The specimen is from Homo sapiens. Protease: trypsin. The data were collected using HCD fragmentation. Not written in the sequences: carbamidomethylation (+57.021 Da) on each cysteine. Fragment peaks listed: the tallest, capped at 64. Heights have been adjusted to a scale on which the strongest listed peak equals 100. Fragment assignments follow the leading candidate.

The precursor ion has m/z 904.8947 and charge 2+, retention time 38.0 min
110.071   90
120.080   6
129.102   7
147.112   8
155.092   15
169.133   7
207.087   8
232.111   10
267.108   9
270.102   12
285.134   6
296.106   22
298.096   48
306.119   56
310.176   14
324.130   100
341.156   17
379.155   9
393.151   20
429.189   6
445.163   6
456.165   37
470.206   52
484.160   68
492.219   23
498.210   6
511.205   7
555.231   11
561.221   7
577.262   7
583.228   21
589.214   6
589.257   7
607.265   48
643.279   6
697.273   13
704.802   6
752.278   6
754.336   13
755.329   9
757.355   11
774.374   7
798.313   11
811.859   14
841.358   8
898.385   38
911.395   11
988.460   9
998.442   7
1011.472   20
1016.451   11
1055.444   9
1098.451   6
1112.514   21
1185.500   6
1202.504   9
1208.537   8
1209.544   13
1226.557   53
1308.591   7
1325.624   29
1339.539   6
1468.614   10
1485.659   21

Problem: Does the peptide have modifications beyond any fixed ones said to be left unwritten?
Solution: None to report.

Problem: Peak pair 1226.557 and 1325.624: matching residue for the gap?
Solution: The step is 99.067; valine (V) has residue mass 99.068 and matches it.

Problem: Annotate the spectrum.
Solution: 147.112 = y1 +K | 310.176 = y2 +Y | 470.206 = y3 +C | 607.265 = y4 +H | 754.336 = y5 +F | 841.358 = y6 +S | 898.385 = y7 +G | 1011.472 = y8 +L | 1112.514 = y9 +T | 1226.557 = y10 +N | 1325.624 = y11 +V | 1485.659 = y12 +C | 811.859 = y13 2+ +H | 324.130 = b3 +GEH | 484.160 = b4 +C | 583.228 = b5 +V | 697.273 = b6 +N | 798.313 = b7 +T | 911.395 = b8 +L | 1055.444 = b10 +GS | 129.102 = y1-H2O | 589.257 = y4-H2O | 1208.537 = y10-H2O | 1209.544 = y10-NH3 | 1308.591 = y11-NH3 | 1468.614 = y12-NH3 | 306.119 = b3-H2O | 1185.500 = b11-NH3 | 456.165 = a4 | 555.231 = a5 | 267.108 = EH internal | 270.102 = HC-CO internal | 285.134 = FH internal | 298.096 = HC internal | 429.189 = GSFH internal | 445.163 = FHC internal | 511.205 = HCVN internal | 110.071 = immonium H | 120.080 = immonium F

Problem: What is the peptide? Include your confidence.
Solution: GEHCVNTLGSFHCYK - 99%

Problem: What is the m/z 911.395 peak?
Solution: At m/z 911.395: b8, corresponding to the first 8 residues (GEHCVNTL), charge 1+.